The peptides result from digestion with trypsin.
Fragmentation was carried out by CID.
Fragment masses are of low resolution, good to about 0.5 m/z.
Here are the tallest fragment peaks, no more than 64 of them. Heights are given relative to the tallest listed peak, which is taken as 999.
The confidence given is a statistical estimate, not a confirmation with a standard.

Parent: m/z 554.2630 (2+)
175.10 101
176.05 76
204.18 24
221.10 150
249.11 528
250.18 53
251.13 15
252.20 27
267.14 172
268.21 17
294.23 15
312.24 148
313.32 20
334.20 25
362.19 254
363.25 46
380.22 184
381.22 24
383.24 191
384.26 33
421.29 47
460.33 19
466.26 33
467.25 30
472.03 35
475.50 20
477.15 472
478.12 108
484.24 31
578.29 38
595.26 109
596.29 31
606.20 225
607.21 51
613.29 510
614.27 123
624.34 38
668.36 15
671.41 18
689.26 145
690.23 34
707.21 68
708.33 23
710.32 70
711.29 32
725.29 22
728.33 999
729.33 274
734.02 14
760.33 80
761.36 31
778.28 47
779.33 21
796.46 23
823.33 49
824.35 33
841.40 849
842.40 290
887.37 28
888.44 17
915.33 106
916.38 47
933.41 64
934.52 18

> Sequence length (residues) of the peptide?
9 residues long.

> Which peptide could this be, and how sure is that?
EHLDETAHR - very strong, 99%

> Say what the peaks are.
728.33: y6, 841.40: y7, 249.11: b2-H2O, 613.29: y5, 477.15: b4-H2O, 842.40: y7 M+1, 729.33: y6 M+1, 362.19: b3-H2O, 606.20: b5-H2O, 383.24: y3, 380.22: b3, 267.14: b2, 312.24: y2, 614.27: y5 M+1, 595.26: y5-H2O, 478.12: b4-H2O M+1, 915.33: b8-H2O, 175.10: y1, 710.32: y6-H2O, 707.21: b6-H2O, 933.41: b8, 607.21: b5-H2O M+1, 823.33: y7-H2O, 916.38: b8-H2O M+1, 778.28: b7-H2O, 421.29: y7^2, 363.25: b3-H2O M+1, 624.34: b5, 466.26: y4-H2O, 384.26: y3 M+1, 484.24: y4, 381.22: b3 M+1, 796.46: b7, 708.33: b6-H2O M+1, 725.29: b6, 779.33: b7-H2O M+1, 934.52: b8 M+1

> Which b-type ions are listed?
b2, b3, b5, b6, b7 and b8.

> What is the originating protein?
Glutamine--tRNA ligase (glnS, Q6MN89, Bdellovibrio bacteriovorus), residues 343 to 351.